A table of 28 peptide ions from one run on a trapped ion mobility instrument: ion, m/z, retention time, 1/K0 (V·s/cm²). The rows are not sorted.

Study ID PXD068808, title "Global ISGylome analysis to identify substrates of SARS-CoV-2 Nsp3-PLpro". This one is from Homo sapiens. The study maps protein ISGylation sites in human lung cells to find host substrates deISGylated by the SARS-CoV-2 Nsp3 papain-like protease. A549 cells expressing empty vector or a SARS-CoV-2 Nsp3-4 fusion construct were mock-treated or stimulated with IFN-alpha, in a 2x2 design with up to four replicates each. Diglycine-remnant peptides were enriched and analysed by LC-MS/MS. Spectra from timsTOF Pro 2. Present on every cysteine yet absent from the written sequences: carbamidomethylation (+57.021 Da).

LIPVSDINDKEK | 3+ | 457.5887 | 26.9 min | 0.726
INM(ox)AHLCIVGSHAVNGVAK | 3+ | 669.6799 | 27.7 min | 0.921
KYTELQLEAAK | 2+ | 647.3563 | 26.4 min | 0.921
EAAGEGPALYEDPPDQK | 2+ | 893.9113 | 28.0 min | 1.019
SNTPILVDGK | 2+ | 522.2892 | 26.7 min | 0.786
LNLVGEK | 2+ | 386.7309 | 25.7 min | 0.707
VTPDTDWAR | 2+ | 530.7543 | 26.9 min | 0.823
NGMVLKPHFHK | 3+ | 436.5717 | 21.5 min | 0.741
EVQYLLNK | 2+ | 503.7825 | 29.4 min | 0.786
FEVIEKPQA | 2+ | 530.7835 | 29.0 min | 0.809
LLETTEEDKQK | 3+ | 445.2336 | 18.3 min | 0.726
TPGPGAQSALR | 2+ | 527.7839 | 21.6 min | 0.798
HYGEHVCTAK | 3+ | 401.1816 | 14.3 min | 0.723
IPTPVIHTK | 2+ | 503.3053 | 25.2 min | 0.793
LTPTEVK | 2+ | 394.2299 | 20.1 min | 0.746
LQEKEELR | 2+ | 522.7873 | 17.6 min | 0.832
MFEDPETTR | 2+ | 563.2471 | 25.6 min | 0.843
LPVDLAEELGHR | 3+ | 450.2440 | 36.6 min | 0.744
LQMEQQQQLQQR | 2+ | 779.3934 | 24.0 min | 0.977
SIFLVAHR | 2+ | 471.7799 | 30.0 min | 0.786
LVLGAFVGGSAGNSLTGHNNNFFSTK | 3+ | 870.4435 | 43.0 min | 0.948
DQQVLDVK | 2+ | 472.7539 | 25.2 min | 0.778
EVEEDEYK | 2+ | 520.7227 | 18.5 min | 0.802
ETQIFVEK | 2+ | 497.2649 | 27.3 min | 0.784
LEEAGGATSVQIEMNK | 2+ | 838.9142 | 30.0 min | 0.997
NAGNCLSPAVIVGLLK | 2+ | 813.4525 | 49.3 min | 1.010
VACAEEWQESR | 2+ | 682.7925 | 24.7 min | 0.895
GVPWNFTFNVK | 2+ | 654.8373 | 45.0 min | 0.879